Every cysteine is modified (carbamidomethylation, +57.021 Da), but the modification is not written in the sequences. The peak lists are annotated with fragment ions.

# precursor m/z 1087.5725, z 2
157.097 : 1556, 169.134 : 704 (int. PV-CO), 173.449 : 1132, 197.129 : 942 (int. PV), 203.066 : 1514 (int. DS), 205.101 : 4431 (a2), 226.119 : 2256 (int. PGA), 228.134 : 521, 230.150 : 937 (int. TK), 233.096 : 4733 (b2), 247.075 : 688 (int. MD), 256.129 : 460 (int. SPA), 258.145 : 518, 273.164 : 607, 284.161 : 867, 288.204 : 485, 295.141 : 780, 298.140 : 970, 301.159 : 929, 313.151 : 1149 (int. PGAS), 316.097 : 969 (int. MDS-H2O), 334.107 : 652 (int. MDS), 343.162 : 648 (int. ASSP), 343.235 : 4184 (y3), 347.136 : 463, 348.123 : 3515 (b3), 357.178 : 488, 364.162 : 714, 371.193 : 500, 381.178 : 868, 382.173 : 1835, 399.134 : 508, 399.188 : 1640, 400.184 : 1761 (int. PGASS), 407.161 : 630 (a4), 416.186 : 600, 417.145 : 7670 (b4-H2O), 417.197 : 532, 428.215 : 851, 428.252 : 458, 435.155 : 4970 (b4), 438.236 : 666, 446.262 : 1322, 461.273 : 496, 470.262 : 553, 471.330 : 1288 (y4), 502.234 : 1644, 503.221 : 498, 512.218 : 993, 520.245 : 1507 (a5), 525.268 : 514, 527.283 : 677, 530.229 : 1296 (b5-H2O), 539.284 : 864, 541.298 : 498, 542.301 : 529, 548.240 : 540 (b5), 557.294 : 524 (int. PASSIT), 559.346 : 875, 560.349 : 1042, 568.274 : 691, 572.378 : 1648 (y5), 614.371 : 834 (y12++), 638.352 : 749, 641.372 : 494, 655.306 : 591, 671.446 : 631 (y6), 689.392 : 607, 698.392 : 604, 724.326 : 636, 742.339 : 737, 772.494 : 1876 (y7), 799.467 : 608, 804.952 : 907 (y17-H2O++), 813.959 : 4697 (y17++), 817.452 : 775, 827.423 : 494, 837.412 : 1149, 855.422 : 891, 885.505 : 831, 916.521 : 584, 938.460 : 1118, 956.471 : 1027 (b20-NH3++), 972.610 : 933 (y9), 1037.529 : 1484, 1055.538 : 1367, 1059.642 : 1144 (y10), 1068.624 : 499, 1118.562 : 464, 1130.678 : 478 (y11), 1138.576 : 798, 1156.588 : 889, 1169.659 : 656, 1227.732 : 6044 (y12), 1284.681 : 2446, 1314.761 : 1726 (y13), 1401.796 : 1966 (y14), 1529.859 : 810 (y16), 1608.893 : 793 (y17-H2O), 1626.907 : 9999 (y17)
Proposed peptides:
1) TMDSIPGASSPASSITVTKPVK - 99%
Modifications: none | Molecular formula: C93H160N24O33S | Calculated mass: 2173.1300 Da | Share of listed intensity explained: 63% | Source protein: Lipoprotein (HMPREF0397_1916, D5RFD1) | Location: 127-148 | Protein's organism: Fusobacterium nucleatum | Residues the ladder does not order: T1-M2, G7-A8, S14-I15, P20-K22

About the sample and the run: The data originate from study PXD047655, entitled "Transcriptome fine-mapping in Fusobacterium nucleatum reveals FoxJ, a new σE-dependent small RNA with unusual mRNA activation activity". The analysed material came from Fusobacterium nucleatum subsp. nucleatum ATCC 23726. Sample conditions: strain: ATCC 23726; material: cells; genome: NZ_CP028109.1. The protease used was trypsin. For these measurements the instrument was Orbitrap Fusion and fragmentation was done by HCD.